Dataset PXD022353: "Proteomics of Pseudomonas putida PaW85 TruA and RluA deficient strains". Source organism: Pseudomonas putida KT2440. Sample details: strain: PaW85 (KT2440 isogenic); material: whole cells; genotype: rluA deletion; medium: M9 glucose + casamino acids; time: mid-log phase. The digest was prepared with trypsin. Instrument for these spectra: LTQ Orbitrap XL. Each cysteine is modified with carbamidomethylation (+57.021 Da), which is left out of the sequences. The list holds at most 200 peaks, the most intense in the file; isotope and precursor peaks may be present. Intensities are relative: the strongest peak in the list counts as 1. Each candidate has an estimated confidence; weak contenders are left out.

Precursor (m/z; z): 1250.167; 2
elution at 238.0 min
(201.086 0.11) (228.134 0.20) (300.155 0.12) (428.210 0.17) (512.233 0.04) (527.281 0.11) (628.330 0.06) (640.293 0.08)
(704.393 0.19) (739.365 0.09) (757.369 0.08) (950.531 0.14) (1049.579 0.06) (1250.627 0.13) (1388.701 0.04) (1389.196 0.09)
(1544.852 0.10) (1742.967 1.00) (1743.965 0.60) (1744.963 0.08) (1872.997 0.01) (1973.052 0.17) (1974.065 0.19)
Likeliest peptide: AEVQVTEPTGPDLLVFVTLNQTK [0.90]
Modified residues: none | Calculated monoisotopic mass: 2498.3268 Da | Backbone bonds with an ion: 9 of 22 | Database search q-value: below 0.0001 | Species: Pseudomonas putida | Observed mass: 2498.319 Da | Stretches of unproven order: A1-E2, P8-T9, G10-V15, F16-V17, T18-K23
Ion assignments: 201.09 [b2], 228.13 [int VQ], 300.16 [b3], 428.21 [b4], 527.28 [b5], 628.33 [b6], 704.39 [y6], 739.37 [b7-H2O], 757.37 [b7], 950.53 [y8], 1544.85 [y14], 1742.97 [y16], 1743.97 [y16 13C], 1744.96 [y16 13C2], 1973.05 [y18], 1974.07 [y18 13C]